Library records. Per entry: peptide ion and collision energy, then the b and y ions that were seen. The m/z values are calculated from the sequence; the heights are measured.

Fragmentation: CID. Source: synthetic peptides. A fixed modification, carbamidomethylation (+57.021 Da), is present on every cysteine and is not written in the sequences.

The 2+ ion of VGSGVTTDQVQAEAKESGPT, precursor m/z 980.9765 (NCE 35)
274.140 1 y3
301.151 3 b4
361.172 5 y4
400.219 12 b5
490.214 7 y5
501.267 4 b6
509.246 2 y10++
602.314 5 b7
618.309 60 y6
680.323 1 y13++
689.346 80 y7
717.341 21 b8
730.847 1 y14++
736.373 2 b15++
781.371 7 y15++
818.389 60 y8
830.905 4 y16++
844.410 25 b17++
845.400 22 b9
859.416 13 y17++
872.921 15 b18++
889.426 100 y9
902.932 7 y18++
921.447 13 b19++
931.442 11 y19++
944.468 42 b10
1017.485 55 y10
1072.527 32 b11
1116.553 51 y11
1143.564 23 b12
1244.612 41 y12
1272.607 34 b13
1343.644 32 b14
1359.639 42 y13
1460.686 39 y14
1471.739 15 b15
1561.734 57 y15
1600.781 22 b16
1660.802 1 y16
1687.813 17 b17
1717.824 1 y17
1744.835 28 b18

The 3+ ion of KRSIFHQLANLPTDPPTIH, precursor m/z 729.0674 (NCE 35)
234.134 1 y4++
243.163 1 b4++
269.161 1 y2
285.203 1 b2
340.174 1 y6++
370.208 1 y3
372.235 1 b3
385.227 1 b6++
439.224 2 y8++
449.256 2 b7++
467.261 1 y4
485.319 2 b4
505.798 6 b8++
541.317 9 b9++
564.314 83 y5
588.306 1 y11++
598.338 11 b10++
632.388 6 b5
654.880 41 b11++
679.341 1 y6
703.407 2 b12++
708.878 1 y13++
753.931 1 b13++
769.447 4 b6
777.407 1 y14++
780.389 1 y7
811.444 100 b14++
877.441 26 y8
897.505 7 b7
907.483 1 y16++
908.497 1 b16++
950.999 2 y17++
959.021 2 b17++
990.525 3 y9
1010.589 8 b8
1015.563 20 b18++
1029.050 1 y18++
1081.626 1 b9
1104.568 3 y10
1175.605 3 y11
1195.669 1 b10
1288.690 1 y12
1308.754 2 b11
1416.748 1 y13
1506.854 1 b13
1621.881 1 b14

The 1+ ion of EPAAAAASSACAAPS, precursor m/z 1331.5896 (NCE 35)
440.214 1 b5
505.208 1 y5
511.251 1 b6
582.288 1 b7
663.277 1 y7
669.320 1 b8
750.309 1 y8
756.352 1 b9
821.346 1 y9
827.389 3 b10
892.383 1 y10
963.420 1 y11
987.420 5 b11
1034.457 1 y12
1058.457 14 b12
1105.494 1 y13
1129.494 100 b13
1226.547 3 b14

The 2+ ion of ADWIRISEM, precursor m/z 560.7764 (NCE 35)
187.071 7 b2
279.101 24 y2
318.163 1 y5++
321.672 1 b5++
366.133 19 y3
373.151 26 b3
378.214 1 b6++
421.730 6 b7++
467.744 63 y7++
479.217 36 y4
486.235 83 b4
486.251 83 b8++
525.258 3 y8++
635.318 71 y5
642.336 47 b5
748.402 34 y6
755.420 46 b6
842.452 100 b7
934.482 19 y7
971.495 95 b8
1049.508 1 y8

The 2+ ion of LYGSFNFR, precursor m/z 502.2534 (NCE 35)
175.119 5 y1
277.155 20 b2
292.153 1 y4++
322.187 2 y2
334.176 3 b3
364.180 1 y6++
421.208 3 b4
436.230 6 y3
445.711 12 y7++
568.277 2 b5
583.299 11 y4
670.331 7 y5
682.320 1 b6
727.352 100 y6
829.388 5 b7
890.416 13 y7